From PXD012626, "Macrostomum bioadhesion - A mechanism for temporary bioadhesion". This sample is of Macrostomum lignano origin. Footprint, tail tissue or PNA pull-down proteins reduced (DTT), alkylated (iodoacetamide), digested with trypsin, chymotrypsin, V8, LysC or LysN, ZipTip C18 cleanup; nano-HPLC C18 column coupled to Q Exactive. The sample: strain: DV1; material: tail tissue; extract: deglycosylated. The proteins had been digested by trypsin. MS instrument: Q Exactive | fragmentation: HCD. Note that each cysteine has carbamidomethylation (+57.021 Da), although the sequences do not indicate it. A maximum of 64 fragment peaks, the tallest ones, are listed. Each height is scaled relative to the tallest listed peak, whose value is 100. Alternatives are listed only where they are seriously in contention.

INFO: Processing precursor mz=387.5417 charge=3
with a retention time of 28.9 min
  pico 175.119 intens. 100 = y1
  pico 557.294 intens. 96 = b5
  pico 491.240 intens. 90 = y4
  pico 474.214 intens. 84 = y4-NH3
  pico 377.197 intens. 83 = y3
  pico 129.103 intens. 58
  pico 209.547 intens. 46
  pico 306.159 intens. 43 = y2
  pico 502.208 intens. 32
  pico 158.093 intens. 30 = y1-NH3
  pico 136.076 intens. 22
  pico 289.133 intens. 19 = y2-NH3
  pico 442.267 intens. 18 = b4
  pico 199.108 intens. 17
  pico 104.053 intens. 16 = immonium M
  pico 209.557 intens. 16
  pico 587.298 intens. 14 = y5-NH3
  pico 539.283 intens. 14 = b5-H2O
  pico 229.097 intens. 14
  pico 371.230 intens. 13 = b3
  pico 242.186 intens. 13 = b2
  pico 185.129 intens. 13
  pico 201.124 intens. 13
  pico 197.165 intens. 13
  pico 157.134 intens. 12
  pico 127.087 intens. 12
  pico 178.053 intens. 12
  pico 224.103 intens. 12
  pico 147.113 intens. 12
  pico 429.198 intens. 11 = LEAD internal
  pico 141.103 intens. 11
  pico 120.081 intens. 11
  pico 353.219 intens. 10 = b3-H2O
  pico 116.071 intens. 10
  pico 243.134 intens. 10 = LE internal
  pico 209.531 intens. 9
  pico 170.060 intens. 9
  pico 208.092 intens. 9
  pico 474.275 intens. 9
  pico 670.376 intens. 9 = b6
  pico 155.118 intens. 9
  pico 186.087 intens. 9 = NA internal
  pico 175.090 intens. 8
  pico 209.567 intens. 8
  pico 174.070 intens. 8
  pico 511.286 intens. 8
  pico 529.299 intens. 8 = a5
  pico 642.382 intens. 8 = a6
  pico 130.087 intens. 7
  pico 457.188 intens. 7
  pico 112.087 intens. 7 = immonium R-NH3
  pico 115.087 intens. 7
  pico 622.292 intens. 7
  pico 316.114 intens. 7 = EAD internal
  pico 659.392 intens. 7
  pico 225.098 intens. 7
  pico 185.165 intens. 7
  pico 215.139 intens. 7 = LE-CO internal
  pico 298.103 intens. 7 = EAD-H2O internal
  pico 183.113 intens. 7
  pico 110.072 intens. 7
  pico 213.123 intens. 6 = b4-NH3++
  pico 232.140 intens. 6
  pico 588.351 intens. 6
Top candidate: KLEADINAMR - 99%
PTMs: none
Formula: C48H85N15O16S
Precursor error: +1.1 ppm
Share of listed intensity explained: 60%
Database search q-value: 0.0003
Observed mass: 1159.603 Da
Order not shown by the fragments: K1-L2